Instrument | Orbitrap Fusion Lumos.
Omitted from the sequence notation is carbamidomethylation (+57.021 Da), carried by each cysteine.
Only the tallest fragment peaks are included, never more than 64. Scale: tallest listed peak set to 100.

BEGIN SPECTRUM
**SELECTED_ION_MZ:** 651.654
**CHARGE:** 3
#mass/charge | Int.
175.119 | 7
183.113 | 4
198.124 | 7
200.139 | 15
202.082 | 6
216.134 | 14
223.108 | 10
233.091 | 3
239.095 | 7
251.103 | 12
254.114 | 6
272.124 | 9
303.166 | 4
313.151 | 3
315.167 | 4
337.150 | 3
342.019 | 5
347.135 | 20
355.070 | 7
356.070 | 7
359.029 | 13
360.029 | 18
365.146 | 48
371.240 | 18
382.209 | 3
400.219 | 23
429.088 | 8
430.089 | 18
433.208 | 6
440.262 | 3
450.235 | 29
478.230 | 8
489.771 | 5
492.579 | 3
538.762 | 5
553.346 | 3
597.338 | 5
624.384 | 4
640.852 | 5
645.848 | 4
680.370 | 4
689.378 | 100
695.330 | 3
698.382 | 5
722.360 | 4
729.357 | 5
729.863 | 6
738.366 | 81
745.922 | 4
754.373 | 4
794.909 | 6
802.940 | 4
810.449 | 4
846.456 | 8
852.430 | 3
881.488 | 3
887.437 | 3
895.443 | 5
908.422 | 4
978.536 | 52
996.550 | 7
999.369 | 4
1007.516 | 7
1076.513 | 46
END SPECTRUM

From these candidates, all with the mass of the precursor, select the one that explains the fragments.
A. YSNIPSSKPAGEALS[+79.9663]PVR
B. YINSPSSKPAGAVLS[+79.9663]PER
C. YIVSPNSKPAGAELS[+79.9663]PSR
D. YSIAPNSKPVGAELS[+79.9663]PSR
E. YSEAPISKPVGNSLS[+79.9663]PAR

Answer: A, YSNIPSSKPAGEALS[+79.9663]PVR. Totals of matched b and y ions: 12 for A, 7 for B, 2 for C, 3 for D and 4 for E.

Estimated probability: 99%
Peaks accounted for: 175.12 is y1; 371.24 is y3; 722.36 is y6; 908.42 is y8; 1076.51 is y10; 538.76 is y10^2+; 738.37 is y14^2+; 794.91 is y15^2+; 895.44 is y17^2+; 251.10 is b2; 365.15 is b3; 478.23 is b4; 440.26 is y4-98; 553.35 is y5-98; 624.38 is y6-98; 810.45 is y8-98; 881.49 is y9-98; 978.54 is y10-98; 489.77 is y10-98^2+; 597.34 is y12-98^2+; 640.85 is y13-98^2+; 689.38 is y14-98^2+; 729.36 is y14-18^2+; 745.92 is y15-98^2+; 802.94 is y16-98^2+; 846.46 is y17-98^2+; 233.09 is b2-18; 347.14 is b3-18; 223.11 is a2; 337.15 is a3; 450.24 is a4; 198.12 is internal-SK-18; 202.08 is internal-SN; 216.13 is internal-SK; 254.11 is internal-PSS-18; 272.12 is internal-PSS; 303.17 is internal-SSK; 315.17 is internal-SNI; 400.22 is internal-PSSK; 729.86 is y14-18^2+ iso1